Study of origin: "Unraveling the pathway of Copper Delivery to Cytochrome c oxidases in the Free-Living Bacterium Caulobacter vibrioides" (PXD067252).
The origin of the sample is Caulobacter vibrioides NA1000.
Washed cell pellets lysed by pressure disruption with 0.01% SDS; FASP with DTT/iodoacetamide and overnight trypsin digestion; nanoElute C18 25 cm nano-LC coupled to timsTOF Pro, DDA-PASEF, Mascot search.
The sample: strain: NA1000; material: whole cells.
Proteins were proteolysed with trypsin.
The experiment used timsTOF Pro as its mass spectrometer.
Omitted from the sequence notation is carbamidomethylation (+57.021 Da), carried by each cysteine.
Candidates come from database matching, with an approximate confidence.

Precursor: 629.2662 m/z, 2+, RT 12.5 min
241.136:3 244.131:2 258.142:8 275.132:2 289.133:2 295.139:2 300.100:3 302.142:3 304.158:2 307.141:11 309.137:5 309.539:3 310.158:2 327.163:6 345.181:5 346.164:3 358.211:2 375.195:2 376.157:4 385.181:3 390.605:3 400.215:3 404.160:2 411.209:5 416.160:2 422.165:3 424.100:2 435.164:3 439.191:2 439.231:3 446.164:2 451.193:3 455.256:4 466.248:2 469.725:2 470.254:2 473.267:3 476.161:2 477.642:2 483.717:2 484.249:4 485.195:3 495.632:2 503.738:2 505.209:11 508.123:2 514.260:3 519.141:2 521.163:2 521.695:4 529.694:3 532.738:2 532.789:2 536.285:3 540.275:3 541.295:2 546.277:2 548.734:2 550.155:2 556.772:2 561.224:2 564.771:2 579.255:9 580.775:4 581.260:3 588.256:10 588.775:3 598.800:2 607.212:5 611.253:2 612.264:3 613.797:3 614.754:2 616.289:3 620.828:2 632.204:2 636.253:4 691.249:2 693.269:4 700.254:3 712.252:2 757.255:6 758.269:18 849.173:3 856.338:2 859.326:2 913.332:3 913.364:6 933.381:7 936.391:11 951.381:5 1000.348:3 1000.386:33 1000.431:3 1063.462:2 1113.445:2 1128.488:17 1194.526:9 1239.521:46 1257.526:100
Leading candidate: EKSGVGM(ox)MDCK [tentative] or EKSGVGMM(ox)DCK [tentative]
Same sequence; the site is what is uncertain.
From protein: Elongation factor Ts (tsf, B8GWS2); Organism: Caulobacter vibrioides; Measured neutral mass: 1256.518 Da
Identified fragments, taking the likeliest candidate: [(258.14, "b2"), (289.13, "y2-H2O"), (307.14, "y2"), (327.16, "b3-H2O"), (345.18, "b3"), (404.16, "y3-H2O"), (422.17, "y3"), (484.25, "b5-NH3"), (540.28, "b6-H2O"), (693.27, "y6-CH4SO"), (700.25, "y5"), (757.26, "y6"), (856.34, "y7"), (913.36, "y8"), (933.38, "b9-H2O"), (936.39, "y9-CH4SO"), (951.38, "b9"), (1000.39, "y9"), (1128.49, "y10"), (1257.53, "parent")]